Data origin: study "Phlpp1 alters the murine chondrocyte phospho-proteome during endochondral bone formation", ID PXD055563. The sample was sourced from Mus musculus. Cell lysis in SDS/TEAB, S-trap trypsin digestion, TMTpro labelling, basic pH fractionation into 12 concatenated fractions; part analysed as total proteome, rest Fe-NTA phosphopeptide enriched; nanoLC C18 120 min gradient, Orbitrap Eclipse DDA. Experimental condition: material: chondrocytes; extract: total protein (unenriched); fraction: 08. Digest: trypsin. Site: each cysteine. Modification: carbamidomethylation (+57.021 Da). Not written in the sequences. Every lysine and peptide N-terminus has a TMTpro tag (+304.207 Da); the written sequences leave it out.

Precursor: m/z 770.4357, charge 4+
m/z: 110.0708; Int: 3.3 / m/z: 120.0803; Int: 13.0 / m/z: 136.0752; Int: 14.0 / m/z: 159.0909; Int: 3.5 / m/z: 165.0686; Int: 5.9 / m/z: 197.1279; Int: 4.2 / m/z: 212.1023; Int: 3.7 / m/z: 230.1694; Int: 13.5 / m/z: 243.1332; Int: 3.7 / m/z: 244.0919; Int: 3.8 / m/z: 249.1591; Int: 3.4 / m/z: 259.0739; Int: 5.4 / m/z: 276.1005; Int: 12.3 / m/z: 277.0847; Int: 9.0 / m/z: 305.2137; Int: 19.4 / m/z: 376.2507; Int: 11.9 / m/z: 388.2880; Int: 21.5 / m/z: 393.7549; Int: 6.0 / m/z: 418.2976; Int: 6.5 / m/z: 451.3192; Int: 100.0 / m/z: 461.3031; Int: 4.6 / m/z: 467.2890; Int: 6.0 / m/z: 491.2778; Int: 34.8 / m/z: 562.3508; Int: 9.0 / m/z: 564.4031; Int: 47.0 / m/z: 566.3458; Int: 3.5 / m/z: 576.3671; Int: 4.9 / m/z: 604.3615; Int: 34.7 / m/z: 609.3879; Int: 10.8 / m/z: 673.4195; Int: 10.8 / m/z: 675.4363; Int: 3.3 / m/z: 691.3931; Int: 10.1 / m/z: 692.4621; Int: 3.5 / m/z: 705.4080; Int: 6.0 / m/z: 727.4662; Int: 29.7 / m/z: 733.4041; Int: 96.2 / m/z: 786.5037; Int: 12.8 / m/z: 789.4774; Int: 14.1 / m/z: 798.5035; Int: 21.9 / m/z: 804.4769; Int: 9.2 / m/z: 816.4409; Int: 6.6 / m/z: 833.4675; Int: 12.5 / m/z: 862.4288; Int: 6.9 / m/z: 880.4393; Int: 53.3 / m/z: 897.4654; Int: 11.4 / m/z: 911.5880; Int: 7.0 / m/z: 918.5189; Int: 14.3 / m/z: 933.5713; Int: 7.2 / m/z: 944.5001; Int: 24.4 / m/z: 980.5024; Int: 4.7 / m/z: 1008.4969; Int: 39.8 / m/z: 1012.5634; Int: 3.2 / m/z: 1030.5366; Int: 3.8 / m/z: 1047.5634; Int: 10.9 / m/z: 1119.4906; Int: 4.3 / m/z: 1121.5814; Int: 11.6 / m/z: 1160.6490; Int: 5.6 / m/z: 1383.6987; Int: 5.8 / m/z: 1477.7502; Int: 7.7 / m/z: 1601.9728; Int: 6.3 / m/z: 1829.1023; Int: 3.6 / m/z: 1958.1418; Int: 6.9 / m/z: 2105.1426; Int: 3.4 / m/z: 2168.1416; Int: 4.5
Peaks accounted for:
136.0752,Y immonium
243.1332,internal-LE
244.0919,internal-EN
259.0739,internal-EM(ox)-H2O
276.1005,internal-M(ox)Q
277.0847,internal-EM(ox)
305.2137,intact tag
376.2507,b1
451.3192,y1
491.2778,b2
562.3508,internal-KE
564.4031,y2
576.3671,a3
604.3615,b3
675.4363,internal-LKE
691.3931,internal-KEE
705.4080,a4
727.4662,y3
733.4041,b4
789.4774,internal-ENLK
798.5035,y4
804.4769,internal-LKEE
816.4409,b5-CH4SO
862.4288,b5-H2O
880.4393,b5
911.5880,y5
944.5001,b6-CH4SO
980.5024,a6
1008.4969,b6
1121.5814,b7
1477.7502,b10
1601.9728,y8
1829.1023,y10
1958.1418,y11
2168.1416,b13
What it could be:
  ADLEM(ox)QIENLKEELAYLK (99%)
Modified residues: oxidation on M5; Precursor error: -0.1 ppm; Bond coverage: 14 of 17
Likely co-fragmented peptide: APSIIFIDELDAIGTK, charge 3, m/z 771.12; its peaks: y3 609.3879, b4 673.4195, b5 786.5037, b6 933.5713